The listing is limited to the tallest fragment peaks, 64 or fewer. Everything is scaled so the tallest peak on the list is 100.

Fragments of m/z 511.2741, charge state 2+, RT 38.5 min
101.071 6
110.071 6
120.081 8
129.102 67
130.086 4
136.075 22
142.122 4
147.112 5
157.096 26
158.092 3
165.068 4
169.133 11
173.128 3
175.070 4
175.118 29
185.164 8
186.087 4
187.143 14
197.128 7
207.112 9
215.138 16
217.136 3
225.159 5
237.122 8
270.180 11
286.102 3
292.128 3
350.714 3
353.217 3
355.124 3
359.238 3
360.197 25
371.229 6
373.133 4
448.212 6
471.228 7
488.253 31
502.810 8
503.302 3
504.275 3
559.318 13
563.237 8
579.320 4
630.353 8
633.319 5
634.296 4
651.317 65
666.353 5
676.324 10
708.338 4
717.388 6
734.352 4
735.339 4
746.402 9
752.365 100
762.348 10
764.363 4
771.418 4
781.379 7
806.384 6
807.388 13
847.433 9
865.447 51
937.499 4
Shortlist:
* GVLTYQGQR | very high, 99%
Modified residues: none; Precursor error: -1.6 ppm; Bond coverage: 6 of 8; Residues the ladder does not order: G1-V2, G7-Q8
Explained peaks: 101.071 immonium Q, 129.102 a2, 136.075 immonium Y, 157.096 b2, 158.092 y1-NH3, 175.118 y1, 186.087 int QG, 187.143 int LT-CO, 197.128 int LT-H2O, 215.138 int LT, 270.180 b3, 292.128 int YQ, 353.217 b4-H2O, 360.197 y3, 371.229 b4, 471.228 y4-NH3, 488.253 y4, 634.296 y5-NH3, 651.317 y5, 734.352 y6-H2O, 735.339 y6-NH3, 752.365 y6, 847.433 b8, 865.447 y7

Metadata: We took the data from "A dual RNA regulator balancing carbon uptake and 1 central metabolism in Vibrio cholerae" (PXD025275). Sampled organism(s): Vibrio cholerae O1 biovar El Tor str. N16961. Experimental condition: material: cell lysate immunoprecipitate; genotype: wild type with SPA-tagged vcdP over-expression plasmid; treatment: anti-FLAG pull-down; medium: LB; time: mid-log phase. For digestion, trypsin was used. Instrument: Q Exactive Plus; fragmentation: HCD.